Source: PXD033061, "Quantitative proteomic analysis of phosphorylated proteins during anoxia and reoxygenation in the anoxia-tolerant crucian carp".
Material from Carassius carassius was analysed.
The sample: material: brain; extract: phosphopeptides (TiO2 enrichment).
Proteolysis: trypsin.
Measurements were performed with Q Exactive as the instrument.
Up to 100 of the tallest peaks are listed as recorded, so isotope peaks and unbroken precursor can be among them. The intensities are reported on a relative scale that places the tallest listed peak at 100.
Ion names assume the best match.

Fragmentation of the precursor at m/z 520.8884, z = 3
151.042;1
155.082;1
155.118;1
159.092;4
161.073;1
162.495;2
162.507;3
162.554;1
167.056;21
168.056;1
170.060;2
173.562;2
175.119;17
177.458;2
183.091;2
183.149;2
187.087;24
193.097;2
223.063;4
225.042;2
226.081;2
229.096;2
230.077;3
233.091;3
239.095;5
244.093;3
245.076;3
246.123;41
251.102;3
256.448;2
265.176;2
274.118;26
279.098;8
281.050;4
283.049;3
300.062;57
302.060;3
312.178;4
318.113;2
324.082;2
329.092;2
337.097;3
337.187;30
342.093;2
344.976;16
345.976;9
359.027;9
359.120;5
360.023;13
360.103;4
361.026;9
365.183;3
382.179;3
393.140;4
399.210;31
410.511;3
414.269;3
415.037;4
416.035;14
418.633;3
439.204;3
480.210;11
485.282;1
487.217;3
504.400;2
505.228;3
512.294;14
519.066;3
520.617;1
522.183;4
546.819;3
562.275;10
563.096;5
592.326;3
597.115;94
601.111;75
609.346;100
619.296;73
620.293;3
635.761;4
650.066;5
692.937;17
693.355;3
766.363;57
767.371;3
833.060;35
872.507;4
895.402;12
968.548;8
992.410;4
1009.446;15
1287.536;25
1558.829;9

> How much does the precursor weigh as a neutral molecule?
Computed: 1559.643 Da. Method: (m/z − 1.00728) × 3.

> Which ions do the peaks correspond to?
175.119: y1; 312.178: y2; 399.210: y3; 562.275: y4; 619.296: y5; 766.363: y6; 895.402: y7; 1009.446: y8; 505.228: y8++; 1287.536: y10; 274.118: b2; 382.179: y3-NH3; 439.204: y7-H2O++; 635.761: y10-NH3++; 246.123: a2; 359.120: int DNE; 393.140: int YDN; 522.183: int YDNE; 159.092: imm(W); 767.371: y6 M+1

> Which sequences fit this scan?
SWYDNEFGYSHR 99%